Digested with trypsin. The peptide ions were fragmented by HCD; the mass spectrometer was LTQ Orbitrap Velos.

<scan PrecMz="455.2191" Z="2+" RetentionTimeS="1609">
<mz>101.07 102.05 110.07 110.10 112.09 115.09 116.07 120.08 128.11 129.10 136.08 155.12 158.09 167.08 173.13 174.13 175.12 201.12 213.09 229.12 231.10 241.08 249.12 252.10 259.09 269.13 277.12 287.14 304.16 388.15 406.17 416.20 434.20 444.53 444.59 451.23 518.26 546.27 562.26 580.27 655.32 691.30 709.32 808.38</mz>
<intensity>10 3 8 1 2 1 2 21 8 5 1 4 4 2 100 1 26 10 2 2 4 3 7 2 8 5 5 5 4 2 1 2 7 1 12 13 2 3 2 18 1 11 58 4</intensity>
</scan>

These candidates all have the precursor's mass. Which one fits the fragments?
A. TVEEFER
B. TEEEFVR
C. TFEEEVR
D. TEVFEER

Candidate A, TVEEFER. Matches among the b and y ions: 7 for A, 3 for B, 3 for C and 5 for D.

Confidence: very strong
Explained peaks:
y1 +R	175.12
y2 +E	304.16
y3 +F	451.23
y4 +E	580.27
y5 +E	709.32
y6 +V	808.38
b2 +TV	201.12
y1-NH3	158.09
y2-NH3	287.14
y3-NH3	434.20
y5-H2O	691.30
a2	173.13
internal VE	229.12
internal EE-CO	231.10
internal EE-H2O	241.08
internal EF-CO	249.12
internal EE	259.09
internal EF	277.12
imm. E	102.05
imm. R-NH3	112.09
imm. F	120.08